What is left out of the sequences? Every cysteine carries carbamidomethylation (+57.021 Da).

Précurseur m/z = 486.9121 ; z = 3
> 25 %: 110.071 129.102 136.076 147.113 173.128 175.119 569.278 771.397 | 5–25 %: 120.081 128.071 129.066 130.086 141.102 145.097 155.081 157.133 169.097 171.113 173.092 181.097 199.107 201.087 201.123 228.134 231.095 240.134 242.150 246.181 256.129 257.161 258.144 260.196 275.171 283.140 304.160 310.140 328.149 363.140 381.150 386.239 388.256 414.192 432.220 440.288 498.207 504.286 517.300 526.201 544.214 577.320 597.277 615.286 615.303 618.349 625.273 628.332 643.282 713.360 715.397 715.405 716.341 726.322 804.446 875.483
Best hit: ENHYVTPTEIQK
Certainty: 99%
Elemental formula: C64H99N17O22
Bond coverage: 9 of 11
Neutral mass: 1457.714 Da
Stretches of unproven order: E1-H3
What each peak is: 110.071 [H immonium], 129.102 [y1-H2O], 130.086 [y1-NH3], 136.076 [Y immonium], 147.113 [y1], 257.161 [y2-H2O], 258.144 [y2-NH3], 275.171 [y2], 310.140 [PTE-H2O internal], 328.149 [PTE internal], 363.140 [b3-H2O], 381.150 [b3], 388.256 [y3], 517.300 [y4], 526.201 [b4-H2O], 544.214 [b4], 615.286 [a5], 618.349 [y5], 625.273 [b5-H2O], 643.282 [b5], 715.397 [y6], 726.322 [b6-H2O]

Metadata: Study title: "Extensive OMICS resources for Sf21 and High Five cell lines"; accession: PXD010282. Species in the dataset: Spodoptera frugiperda and Trichoplusia ni. Sample details: strain: Sf21; material: cells; extract: tryptic peptides, high pH reversed-phase prefractionated; method: MaxQuant Andromeda peak list, HCD FTMS. The digest was prepared with trypsin. Note that fragments of known charge are reported as if singly charged.